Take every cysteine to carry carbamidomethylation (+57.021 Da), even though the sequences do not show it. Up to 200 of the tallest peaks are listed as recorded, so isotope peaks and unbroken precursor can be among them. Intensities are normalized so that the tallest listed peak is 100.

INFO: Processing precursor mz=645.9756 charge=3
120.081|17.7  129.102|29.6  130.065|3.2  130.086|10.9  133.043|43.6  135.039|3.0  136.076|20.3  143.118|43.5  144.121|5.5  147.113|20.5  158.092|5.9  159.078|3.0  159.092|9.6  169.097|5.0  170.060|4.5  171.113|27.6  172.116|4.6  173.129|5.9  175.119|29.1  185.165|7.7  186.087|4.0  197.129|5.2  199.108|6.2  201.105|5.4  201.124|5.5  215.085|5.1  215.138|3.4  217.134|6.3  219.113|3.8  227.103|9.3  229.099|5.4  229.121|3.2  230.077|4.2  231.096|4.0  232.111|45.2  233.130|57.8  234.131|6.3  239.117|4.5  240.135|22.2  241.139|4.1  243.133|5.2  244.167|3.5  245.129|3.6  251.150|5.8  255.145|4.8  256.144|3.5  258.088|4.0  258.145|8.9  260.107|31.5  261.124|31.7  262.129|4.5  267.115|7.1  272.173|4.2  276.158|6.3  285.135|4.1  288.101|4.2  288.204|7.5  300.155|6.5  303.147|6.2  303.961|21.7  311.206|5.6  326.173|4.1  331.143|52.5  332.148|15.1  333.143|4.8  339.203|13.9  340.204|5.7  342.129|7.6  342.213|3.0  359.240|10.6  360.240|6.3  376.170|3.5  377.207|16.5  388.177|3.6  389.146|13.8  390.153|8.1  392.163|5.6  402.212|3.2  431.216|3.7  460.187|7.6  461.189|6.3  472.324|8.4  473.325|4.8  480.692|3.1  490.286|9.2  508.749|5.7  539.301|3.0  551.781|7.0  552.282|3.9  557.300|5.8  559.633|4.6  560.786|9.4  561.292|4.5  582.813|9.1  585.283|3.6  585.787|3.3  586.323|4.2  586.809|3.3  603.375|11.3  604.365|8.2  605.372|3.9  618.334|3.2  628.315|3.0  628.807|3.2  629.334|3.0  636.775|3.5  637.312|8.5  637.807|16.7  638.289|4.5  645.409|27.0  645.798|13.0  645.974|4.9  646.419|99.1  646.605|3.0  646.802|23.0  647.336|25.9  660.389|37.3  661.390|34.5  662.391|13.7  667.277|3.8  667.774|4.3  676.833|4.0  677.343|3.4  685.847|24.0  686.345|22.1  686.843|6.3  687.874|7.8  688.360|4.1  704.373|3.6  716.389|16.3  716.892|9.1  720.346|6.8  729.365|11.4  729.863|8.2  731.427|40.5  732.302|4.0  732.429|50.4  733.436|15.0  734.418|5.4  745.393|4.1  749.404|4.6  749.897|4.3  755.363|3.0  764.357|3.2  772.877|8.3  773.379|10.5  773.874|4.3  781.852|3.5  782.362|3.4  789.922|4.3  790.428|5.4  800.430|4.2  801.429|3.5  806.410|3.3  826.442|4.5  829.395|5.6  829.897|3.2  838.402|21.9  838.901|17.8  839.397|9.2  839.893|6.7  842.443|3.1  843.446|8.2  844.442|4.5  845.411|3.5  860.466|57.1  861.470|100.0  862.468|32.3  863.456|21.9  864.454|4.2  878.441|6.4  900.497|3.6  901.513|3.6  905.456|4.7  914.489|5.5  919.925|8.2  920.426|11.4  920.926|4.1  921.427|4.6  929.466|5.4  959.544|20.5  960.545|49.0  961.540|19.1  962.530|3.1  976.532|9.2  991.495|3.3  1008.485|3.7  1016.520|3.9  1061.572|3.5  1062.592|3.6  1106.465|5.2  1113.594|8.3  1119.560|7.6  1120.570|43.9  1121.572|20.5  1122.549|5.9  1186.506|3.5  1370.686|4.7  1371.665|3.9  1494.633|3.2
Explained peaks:
y1 +K 147.11
y2 +E 276.16
y3 +T 377.21
y4 +L 490.29
y5 +I 603.38
y6 +M 734.42
y7 +E 863.46
y8 +I 976.53
y9 +H 1113.59
y9^2+ 557.30
y10^2+ +C 637.31
y11 +P 1370.69
y11^2+ 685.85
y12^2+ +S 729.37
y13^2+ +S 772.88
y14^2+ +M 838.40
y15^2+ +Y 919.93
b2 +PY 261.12
b3 +M 392.16
b8^2+ 480.69
b11^2+ +IEM 667.28
y1-18 129.10
y1-17 130.09
y2-18 258.15
y6-18 716.39
y10-18^2+ 628.32
y10-17^2+ 628.81
y11-18^2+ 676.83
y11-17^2+ 677.34
y12-18^2+ 720.35
y13-17^2+ 764.36
y14-18^2+ 829.40
a2 233.13
precursor^3+ 645.97
immonium C(cam) 133.04
immonium Y 136.08
a2 M+1 234.13
b2 M+1 262.13
b11^2+ M+1 667.77
y11^2+ M+1 686.35
y11^2+ M+2 686.84
y12^2+ M+1 729.86
y13^2+ M+1 773.38
y13^2+ M+2 773.87
y14-18^2+ M+1 829.90
y14^2+ M+1 838.90
y14^2+ M+2 839.40
y14^2+ M+3 839.89
y7 M+1 864.45
y15^2+ M+1 920.43
y15^2+ M+2 920.93
y15^2+ M+3 921.43
Putative peptide: PYMSSPCHIEMILTEK, probability 99%
Chemical formula: C84H134N20O26S3 | Theoretical neutral mass: 1934.8940 Da | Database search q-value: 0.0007 | Source protein: Large ribosomal subunit protein uL22 (RPL17, P18621) | Specificity: one end was not made by the enzyme | Residues the ladder does not order: none

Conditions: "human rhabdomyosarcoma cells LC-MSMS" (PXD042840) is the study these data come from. Source species: Homo sapiens. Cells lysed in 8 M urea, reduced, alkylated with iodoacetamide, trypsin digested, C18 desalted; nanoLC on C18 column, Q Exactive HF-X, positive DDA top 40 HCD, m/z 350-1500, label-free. The sample: strain: RD cell line; EV-A71 strain H; material: cells; medium: DMEM with 2% FBS; treatment: EV-A71 infection + vehicle (PBS); dose: MOI 0.01; time: 24 h. Digestion was done with trypsin. Dissociation method: HCD.